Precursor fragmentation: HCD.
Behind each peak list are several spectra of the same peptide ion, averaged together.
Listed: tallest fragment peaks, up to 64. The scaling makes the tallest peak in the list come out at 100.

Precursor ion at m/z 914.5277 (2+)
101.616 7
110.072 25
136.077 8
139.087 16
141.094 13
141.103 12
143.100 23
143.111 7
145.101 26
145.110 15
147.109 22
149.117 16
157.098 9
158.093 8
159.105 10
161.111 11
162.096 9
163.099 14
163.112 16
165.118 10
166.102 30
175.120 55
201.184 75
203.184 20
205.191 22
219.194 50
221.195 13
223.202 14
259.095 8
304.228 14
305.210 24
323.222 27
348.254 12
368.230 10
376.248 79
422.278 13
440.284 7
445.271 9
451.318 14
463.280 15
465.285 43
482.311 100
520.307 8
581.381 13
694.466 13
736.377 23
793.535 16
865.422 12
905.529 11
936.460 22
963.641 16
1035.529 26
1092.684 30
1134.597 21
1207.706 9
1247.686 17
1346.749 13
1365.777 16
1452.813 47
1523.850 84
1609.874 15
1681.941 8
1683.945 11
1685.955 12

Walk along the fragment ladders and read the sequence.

The 2+ precursor ion, m/z 914.5277, has neutral mass 1827.041 Da.

y series | from C-terminus | start H2O + H+ (19.018):
y1 175.120: +156.102 = R
y(n) 482.311: +307.191 = a gap of unknown composition
y(n) 581.381: +99.070 = V
y(n) 694.466: +113.085 = L/I
y(n) 793.535: +99.069 = V
y(n) 963.641: +170.106 = a gap consistent with A + V, or G + L/I
y(n) 1092.684: +129.043 = E
y(n) 1207.706: +115.022 = D
y(n) 1365.777: +158.071 = a gap consistent with A + S, or G + T
y(n) 1452.813: +87.036 = S
Spacing between the final y ion and MH+: 375.24 = A with the terminal +304.21

b series, N-terminal residue first, counted from a proton (1.007):
b1 376.248: +375.241 = A with the terminal +304.21
b2 463.280: +87.032 = S
b3 520.307: +57.027 = G
b5 736.377: +216.070 = a gap consistent with D + T, or E + S
b6 865.422: +129.045 = E
b7 936.460: +71.038 = A
b8 1035.529: +99.069 = V
b9 1134.597: +99.068 = V
b10 1247.686: +113.089 = L/I
b11 1346.749: +99.063 = V

Given the precursor mass, the b ion at 520.307 and the y ion at 1207.706 break bonds that are 101.04 apart: T

Sequence with mass gaps: [iTRAQ8plex]-ASGTDEAVVLV[307.191]R. Mass does not tell L from I, so L stands for either.

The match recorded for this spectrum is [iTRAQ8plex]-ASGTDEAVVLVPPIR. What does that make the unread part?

Gap 307.191 -> PPI (307.190)
Calculated mass 1827.041 Da; observed 1827.041 Da.

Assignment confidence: almost certain
Identified fragments: 158.09 = y1-NH3; 175.12 = y1; 305.21 = whole tag; 348.25 = a1; 368.23 = y3-NH3; 376.25 = b1; 445.27 = b2-H2O; 463.28 = b2; 465.29 = y4-NH3; 482.31 = y4; 520.31 = b3; 581.38 = y5; 694.47 = y6; 736.38 = b5; 793.54 = y7; 865.42 = b6; 905.53 = parent-H2O²⁺; 936.46 = b7; 963.64 = y9; 1035.53 = b8; 1092.68 = y10; 1134.60 = b9; 1207.71 = y11; 1247.69 = b10; 1346.75 = b11; 1365.78 = y13; 1452.81 = y14